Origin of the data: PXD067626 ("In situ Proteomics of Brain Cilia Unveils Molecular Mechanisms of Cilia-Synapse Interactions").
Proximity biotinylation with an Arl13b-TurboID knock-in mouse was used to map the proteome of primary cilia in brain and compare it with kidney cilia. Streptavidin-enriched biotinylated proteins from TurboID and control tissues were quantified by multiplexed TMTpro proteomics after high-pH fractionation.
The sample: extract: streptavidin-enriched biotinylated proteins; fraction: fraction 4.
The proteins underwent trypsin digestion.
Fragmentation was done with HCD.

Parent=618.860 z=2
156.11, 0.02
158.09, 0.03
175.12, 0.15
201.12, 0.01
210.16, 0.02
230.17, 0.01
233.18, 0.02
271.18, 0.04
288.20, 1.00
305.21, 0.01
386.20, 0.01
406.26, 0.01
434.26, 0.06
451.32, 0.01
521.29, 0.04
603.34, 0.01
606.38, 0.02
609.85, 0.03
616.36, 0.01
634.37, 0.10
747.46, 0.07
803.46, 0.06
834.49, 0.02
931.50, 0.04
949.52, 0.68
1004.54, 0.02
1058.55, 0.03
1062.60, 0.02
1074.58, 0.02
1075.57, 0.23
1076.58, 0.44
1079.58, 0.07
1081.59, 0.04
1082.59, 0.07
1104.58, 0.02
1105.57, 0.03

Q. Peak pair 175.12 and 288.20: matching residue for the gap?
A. Delta = 113.08; match: leucine or isoleucine (L/I) (residue mass 113.08).

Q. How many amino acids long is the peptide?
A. Length: 8 residues.

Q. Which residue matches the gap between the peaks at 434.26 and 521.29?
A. The separation is 87.03, consistent with serine (S) at residue mass 87.03.

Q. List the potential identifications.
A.
  [TMTpro]-ESILSDIR (prob. 0.99)

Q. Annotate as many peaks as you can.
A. y1-NH3 (158.09); y1 (175.12); int SI (201.12); y2-NH3 (271.18); y2 (288.20); whole tag (305.21); y3-NH3 (386.20); a1 (406.26); b1 (434.26); b2 (521.29); y5 (603.34); a3 (606.38); p-H2O++ (609.85); b3-H2O (616.36); b3 (634.37); b4 (747.46); y7 (803.46); b5 (834.49); b6-H2O (931.50); b6 (949.52); b7 (1062.60)

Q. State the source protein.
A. Mitogen-activated protein kinase kinase kinase 5 (Map3k5, O35099), residues 281 to 288.

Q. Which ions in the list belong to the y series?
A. y1, y2, y5 and y7.

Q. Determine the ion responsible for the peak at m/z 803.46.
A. The signal at m/z 803.46 corresponds to y7, namely the last 7 residues (SILSDIR), charge 1+.

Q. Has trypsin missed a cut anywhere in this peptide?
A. It has none.